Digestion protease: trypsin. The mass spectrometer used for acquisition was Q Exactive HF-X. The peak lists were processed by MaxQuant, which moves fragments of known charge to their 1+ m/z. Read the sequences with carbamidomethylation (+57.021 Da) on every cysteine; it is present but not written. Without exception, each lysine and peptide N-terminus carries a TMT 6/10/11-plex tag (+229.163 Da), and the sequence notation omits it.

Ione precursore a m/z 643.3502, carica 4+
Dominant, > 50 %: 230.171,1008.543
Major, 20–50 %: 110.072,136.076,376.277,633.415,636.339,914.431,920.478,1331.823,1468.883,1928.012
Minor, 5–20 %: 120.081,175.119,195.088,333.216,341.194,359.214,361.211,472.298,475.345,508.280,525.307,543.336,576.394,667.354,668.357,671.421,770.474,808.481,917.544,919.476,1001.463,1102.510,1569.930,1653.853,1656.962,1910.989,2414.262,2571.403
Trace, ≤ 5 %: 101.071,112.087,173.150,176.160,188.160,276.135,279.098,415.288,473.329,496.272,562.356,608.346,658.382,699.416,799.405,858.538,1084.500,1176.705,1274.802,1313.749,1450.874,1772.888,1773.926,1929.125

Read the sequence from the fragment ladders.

The precursor m/z of 643.3502 at charge 4+ translates to a neutral mass of 2569.372 Da.

With water plus a proton (19.018) as the starting point, the y ladder from the C-terminus reads:
y1 376.277: +357.259 = K(+229.16)
y2 475.345: +99.068 = V
y3 576.394: +101.049 = T
y4 633.415: +57.021 = G
y5 770.474: +137.059 = H
y6 917.544: +147.070 = F
y7 1274.802: +357.258 = K(+229.16)
y8 1331.823: +57.021 = G
y9 1468.883: +137.060 = H
y10 1569.930: +101.047 = T
y11 1656.962: +87.032 = S
Last y ion to whole peptide (MH+): 913.42 = an unassigned stretch

For the b series, read from the N-terminus and start from a proton (1.007):
b1 361.211: +360.204 = M with the terminal +229.16
b2 508.280: +147.069 = F
b3 636.339: +128.059 = Q
b4 799.405: +163.066 = Y
b5 914.431: +115.026 = D
b6 1001.463: +87.032 = S
b7 1102.510: +101.047 = T
b(n) 1653.853: +551.343 = an unassigned stretch

The matching sequence is MFQYDSTHGKFHGTVK, which has a calculated mass of 2569.372 Da.

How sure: high
Fragment matches: 376.277 (y1); 475.345 (y2); 576.394 (y3); 633.415 (y4); 770.474 (y5); 917.544 (y6); 1274.802 (y7); 1331.823 (y8); 1468.883 (y9); 1569.930 (y10); 1656.962 (y11); 361.211 (b1); 508.280 (b2); 636.339 (b3); 799.405 (b4); 914.431 (b5); 1001.463 (b6); 1102.510 (b7); 1653.853 (b10); 1450.874 (y9-H2O); 1084.500 (b7-H2O); 333.216 (a1); 608.346 (a3); 195.088 (internal HG); 276.135 (internal FQ); 279.098 (internal YD); 415.288 (internal GK); 562.356 (internal GKF); 699.416 (internal HGKF); 101.071 (imm(Q)); 110.072 (imm(H)); 120.081 (imm(F)); 136.076 (imm(Y)); 230.171 (whole tag)